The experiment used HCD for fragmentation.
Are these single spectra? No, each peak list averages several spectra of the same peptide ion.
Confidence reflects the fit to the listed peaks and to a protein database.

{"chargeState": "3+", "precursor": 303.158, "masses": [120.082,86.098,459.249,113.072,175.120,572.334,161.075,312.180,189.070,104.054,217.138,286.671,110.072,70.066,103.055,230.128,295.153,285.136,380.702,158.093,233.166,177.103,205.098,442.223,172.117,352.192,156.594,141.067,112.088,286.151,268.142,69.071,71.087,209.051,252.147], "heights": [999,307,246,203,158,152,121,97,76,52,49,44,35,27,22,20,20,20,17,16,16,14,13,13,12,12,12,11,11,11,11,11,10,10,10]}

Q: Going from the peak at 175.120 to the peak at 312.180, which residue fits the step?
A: Gap: 137.060 | Match: histidine (H) | Residue mass: 137.059

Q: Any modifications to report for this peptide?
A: No modifications to list.

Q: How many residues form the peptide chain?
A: A total of 7 residues.

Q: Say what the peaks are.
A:
* 86.10 = L/I immonium
* 104.05 = M immonium
* 110.07 = H immonium
* 112.09 = R-17 immonium
* 120.08 = F immonium
* 156.59 = y2^2+
* 158.09 = y1-17
* 161.08 = internal GM-28
* 175.12 = y1
* 177.10 = a2
* 189.07 = internal GM
* 205.10 = b2
* 230.13 = y3^2+
* 285.14 = internal FH
* 286.67 = y4^2+
* 295.15 = y2-17
* 312.18 = y2
* 352.19 = y5^2+
* 380.70 = y6^2+
* 442.22 = y3-17
* 459.25 = y3
* 572.33 = y4

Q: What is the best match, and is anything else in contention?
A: FGMIFHR
Probability correct: 99%

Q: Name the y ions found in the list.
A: y1, y2, y3, y4, y5 and y6.

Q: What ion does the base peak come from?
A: For m/z 120.082, the assignment is F immonium: the immonium ion of phenylalanine.

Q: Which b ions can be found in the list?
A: b2.

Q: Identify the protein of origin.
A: Nickel-binding periplasmic protein (nikA, P33590), residues 412 to 418.